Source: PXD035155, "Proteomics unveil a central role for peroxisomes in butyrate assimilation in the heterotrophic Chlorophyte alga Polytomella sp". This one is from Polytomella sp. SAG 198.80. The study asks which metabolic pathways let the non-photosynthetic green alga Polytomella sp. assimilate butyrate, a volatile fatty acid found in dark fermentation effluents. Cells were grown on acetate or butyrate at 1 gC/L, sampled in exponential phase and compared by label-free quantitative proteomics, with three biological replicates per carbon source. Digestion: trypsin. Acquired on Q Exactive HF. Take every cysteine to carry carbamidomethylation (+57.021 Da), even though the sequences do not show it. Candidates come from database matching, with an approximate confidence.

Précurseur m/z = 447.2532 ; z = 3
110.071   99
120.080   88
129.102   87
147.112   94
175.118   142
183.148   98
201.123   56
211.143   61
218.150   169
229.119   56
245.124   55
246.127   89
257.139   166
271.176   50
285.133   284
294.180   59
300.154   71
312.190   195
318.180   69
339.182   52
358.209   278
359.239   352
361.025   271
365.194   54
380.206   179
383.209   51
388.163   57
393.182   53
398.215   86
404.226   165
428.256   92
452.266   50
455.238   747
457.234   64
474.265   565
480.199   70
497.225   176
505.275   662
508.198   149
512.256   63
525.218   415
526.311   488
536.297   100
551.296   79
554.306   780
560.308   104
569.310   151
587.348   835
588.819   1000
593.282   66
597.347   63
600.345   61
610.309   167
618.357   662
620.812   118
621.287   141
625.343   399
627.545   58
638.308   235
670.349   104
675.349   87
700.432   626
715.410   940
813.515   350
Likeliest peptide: HFLGVAPLTWAK
Reliability: almost certain, 99%
Mods: none
Formula: C66H98N16O14
Precursor neutral mass: 1338.738 Da
Order not fixed by the main ion series: H1-F2
What each peak is:
ion	m/z
imm H	110.07
imm F	120.08
y1-H2O	129.10
y1	147.11
internal PL-CO	183.15
y2-NH3	201.12
internal PL	211.14
y2	218.15
a2	257.14
b2	285.13
internal PLT-H2O	294.18
internal PLT	312.19
internal FLG	318.18
y6²⁺	358.21
b3-H2O	380.21
b3	398.22
y3	404.23
b4	455.24
y4	505.28
a5	526.31
b5-H2O	536.30
b5	554.31
internal PLTWA	569.31
a6	597.35
y5-H2O	600.35
y5	618.36
b6	625.34
y6	715.41